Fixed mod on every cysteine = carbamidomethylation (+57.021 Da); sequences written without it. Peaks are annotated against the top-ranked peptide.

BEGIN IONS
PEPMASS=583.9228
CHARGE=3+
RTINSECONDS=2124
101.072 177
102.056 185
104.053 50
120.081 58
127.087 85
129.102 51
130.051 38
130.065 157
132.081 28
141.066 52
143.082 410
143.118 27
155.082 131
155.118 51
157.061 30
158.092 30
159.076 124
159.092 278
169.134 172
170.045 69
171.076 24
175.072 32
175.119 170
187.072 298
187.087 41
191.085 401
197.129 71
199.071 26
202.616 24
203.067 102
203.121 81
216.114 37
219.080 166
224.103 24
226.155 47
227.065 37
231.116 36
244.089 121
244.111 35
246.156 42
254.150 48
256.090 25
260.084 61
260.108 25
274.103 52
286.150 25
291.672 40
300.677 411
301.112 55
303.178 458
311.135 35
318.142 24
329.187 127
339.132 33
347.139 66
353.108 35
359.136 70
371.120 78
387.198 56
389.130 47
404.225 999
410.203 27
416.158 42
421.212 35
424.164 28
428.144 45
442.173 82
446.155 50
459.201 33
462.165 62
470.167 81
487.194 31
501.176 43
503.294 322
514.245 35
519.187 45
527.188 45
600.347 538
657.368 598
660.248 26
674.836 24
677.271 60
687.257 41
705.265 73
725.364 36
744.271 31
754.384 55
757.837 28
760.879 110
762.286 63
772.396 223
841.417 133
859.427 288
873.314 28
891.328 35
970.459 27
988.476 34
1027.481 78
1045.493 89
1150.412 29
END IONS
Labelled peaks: 175.119 y(1) +R; 246.156 y(2) +A; 303.178 y(3) +G; 404.225 y(4) +T; 202.616 y(4) 2+; 503.294 y(5) +V; 600.347 y(6) +P; 300.677 y(6) 2+; 657.368 y(7) +G; 329.187 y(7) 2+; 772.396 y(8) +D; 859.427 y(9) +S; 988.476 y(10) +E; 1045.493 y(11) +G; 219.080 b(2) +SM; 347.139 b(3) +Q; 462.165 b(4) +D; 519.187 b(5) +G; 705.265 b(6) +W; 762.286 b(7) +G; 891.328 b(8) +E; 1150.412 b(11) +SDG; 158.092 y(1)-NH3; 286.150 y(3)-NH3; 387.198 y(4)-NH3; 291.672 y(6)-H2O 2+; 754.384 y(8)-H2O; 841.417 y(9)-H2O; 421.212 y(9)-H2O 2+; 970.459 y(10)-H2O; 1027.481 y(11)-H2O; 514.245 y(11)-H2O 2+; 501.176 b(5)-H2O; 687.257 b(6)-H2O; 744.271 b(7)-H2O; 873.314 b(8)-H2O; 191.085 a(2); 677.271 a(6); 127.087 int GP-CO; 141.066 int TG-H2O; 155.082 int GP; 159.076 int TG; 169.134 int PV-CO; 175.072 int SD-CO; 187.072 int GE; 197.129 int PV; 203.067 int SD; 254.150 int GPV; 260.108 int MQ; 274.103 int GES; 301.112 int QDG; 359.136 int DGW; 389.130 int GESD; 416.158 int DGWG; 487.194 int QDGW; 101.072 Imm-Q; 102.056 Imm-E; 104.053 Imm-M; 159.092 Imm-W
Suggested sequence: SMQDGWGESDGPVTGAR [0.99]
Mods: none; Theoretical neutral mass: 1748.7424 Da; Backbone bonds with an ion: 15 of 16; Residues the ladder does not order: S1-M2

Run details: In terms of species, the sample is from Homo sapiens. Peptides were generated by digestion with trypsin. Fragmented using HCD.